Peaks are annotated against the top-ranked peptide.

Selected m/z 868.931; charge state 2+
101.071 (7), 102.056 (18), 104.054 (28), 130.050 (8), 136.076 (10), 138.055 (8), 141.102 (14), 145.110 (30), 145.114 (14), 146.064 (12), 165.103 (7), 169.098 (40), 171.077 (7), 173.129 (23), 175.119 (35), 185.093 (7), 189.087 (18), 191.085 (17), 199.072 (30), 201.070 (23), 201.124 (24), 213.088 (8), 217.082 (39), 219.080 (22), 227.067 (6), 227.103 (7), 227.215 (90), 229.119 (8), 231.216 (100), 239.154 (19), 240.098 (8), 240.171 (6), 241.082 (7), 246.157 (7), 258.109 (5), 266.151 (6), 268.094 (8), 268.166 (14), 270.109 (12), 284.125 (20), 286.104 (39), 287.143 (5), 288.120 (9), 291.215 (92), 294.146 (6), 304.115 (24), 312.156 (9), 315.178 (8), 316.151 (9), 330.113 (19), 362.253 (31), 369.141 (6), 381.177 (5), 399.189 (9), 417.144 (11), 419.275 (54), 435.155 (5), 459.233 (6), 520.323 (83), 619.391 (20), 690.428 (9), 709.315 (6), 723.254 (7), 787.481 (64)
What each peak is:
| m/z | ion |
|---|---|
| 102.056 | imm E |
| 104.054 | imm M |
| 145.110 | whole tag |
| 191.085 | a2 |
| 201.070 | b2-H2O |
| 219.080 | b2 |
| 268.166 | int(PAV) |
| 270.109 | int(DTA-H2O) |
| 284.125 | int(ADP) |
| 286.104 | int(SES-H2O) |
| 288.120 | int(DTA) |
| 291.215 | y1 |
| 304.115 | int(SES) |
| 316.151 | int(SLD) |
| 330.113 | b3-H2O |
| 362.253 | y2 |
| 417.144 | b4-H2O |
| 419.275 | y3 |
| 435.155 | b4 |
| 520.323 | y4 |
| 619.391 | y5 |
| 690.428 | y6 |
| 787.481 | y7 |
Peptide matches:
- MSESLDTADPAVTGAK[iTRAQ4plex] - 0.99
Calculated mass: 1735.8420 Da
Matched intensity: 50%
Protein: Ras-related protein Rab-3A (Rab3a, P63011)
Position in protein: 187-202
Organism: Mus musculus

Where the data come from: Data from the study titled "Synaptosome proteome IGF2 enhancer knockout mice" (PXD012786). Organism of origin: Mus musculus. Experimental condition: strain: 129S1 background; material: striatal synaptosomes; itraq channels: wild type and Igf2 enhancer knockout striatum pools. Proteins were cut into peptides with trypsin. Acquisition was done on Q Exactive.